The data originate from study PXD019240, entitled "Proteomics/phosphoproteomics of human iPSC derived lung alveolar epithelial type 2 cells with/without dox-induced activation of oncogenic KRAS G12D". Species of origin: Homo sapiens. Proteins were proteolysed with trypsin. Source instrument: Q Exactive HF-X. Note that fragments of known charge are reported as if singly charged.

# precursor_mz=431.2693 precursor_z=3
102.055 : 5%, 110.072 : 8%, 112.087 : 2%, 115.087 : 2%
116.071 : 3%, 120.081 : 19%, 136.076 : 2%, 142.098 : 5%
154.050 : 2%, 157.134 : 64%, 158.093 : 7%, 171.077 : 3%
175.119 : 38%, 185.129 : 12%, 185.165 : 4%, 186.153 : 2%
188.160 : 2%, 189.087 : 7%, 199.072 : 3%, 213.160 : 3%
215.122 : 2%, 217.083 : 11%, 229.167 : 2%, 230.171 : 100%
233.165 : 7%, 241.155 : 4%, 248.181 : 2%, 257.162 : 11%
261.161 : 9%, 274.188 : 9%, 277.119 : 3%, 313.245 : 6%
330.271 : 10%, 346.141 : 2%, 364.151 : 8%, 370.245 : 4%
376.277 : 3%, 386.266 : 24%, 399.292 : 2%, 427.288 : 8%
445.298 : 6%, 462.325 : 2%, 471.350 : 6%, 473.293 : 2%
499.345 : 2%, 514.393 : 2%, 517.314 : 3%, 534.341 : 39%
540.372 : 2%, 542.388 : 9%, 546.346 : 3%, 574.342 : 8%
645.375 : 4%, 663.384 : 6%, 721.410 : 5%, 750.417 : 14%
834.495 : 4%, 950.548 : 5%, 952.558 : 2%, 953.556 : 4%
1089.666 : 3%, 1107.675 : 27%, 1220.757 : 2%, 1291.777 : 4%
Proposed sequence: ALK[TMT6plex]SEFLVR
Posterior probability: 0.99
Mods: a TMT 6/10/11-plex tag on K3
Calculated monoisotopic mass: 1290.7863 Da
Mass error: -0.1 ppm
Bond coverage: 7 of 8
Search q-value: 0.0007
Neutral mass: 1290.786 Da
Order not shown by the fragments: F6-L7
Assigned peaks: cleaved tag at 230.171, a2 at 157.134, y4 at 534.341, y1 at 175.119, y7 at 1107.675, imm F at 120.081, y6 at 750.417, b2 at 185.129, y2-NH3 at 257.162, int(SE) at 217.083, b3 at 542.388, y2 at 274.188, int(FL) at 261.161, int(K[TMT6plex]S-H2O) at 427.288, int(K[TMT6plex]SE) at 574.342, int(SEF) at 364.151, int(FL-CO) at 233.165, int(SE-CO) at 189.087, y1-NH3 at 158.093, int(K[TMT6plex]S) at 445.298, int(LK[TMT6plex]) at 471.350, y5 at 663.384, int(K[TMT6plex]SEF) at 721.410, imm E at 102.055, y5-H2O at 645.375, int(LV-CO) at 185.165, y3-NH3 at 370.245, y7-H2O at 1089.666, y4-NH3 at 517.314, int(SE-H2O) at 199.072, int(EF) at 277.119, int(LV) at 213.160, imm R-NH3 at 112.087, a3 at 514.393, y8 at 1220.757, int(SEF-H2O) at 346.141